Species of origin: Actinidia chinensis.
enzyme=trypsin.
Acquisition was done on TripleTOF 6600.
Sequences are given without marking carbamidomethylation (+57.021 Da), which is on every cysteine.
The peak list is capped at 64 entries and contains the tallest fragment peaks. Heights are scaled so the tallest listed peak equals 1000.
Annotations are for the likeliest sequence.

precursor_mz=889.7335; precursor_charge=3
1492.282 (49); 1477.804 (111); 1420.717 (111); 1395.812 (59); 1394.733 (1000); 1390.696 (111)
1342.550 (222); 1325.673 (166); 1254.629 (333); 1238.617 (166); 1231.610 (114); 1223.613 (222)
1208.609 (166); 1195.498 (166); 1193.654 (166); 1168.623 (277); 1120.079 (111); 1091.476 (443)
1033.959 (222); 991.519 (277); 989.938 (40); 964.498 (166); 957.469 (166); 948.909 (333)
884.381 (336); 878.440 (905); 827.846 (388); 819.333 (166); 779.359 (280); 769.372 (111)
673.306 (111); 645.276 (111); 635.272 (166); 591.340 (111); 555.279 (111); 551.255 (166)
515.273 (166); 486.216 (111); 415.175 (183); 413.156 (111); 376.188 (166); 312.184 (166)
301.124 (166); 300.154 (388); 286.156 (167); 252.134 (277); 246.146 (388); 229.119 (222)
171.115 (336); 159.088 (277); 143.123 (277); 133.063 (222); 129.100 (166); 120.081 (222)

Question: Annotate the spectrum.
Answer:
635.272  y4
1342.550  y9
827.846  y12^2+ +PSQ
884.381  y13^2+ +L
948.909  y14^2+ +E
1033.959  y16^2+ +AV
1091.476  y17^2+ +D
171.115  b2 +GI
300.154  b3 +E
819.333  y12-NH3^2+
989.938  y15-NH3^2+
120.081  imm. F

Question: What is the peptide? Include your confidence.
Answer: GIEWDAVELPSQFMENWCYHR, 0.99

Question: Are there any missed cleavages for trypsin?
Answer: None were missed.

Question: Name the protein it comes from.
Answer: oligopeptidase A (CEY00_Acc05914, A0A2R6RKS5), residues 583 to 603 (not unique: other genes encoding it, 1).

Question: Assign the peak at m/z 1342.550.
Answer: The ion at m/z 1342.550 is y9, corresponding to the last 9 residues (FMENWCYHR), charge 1+.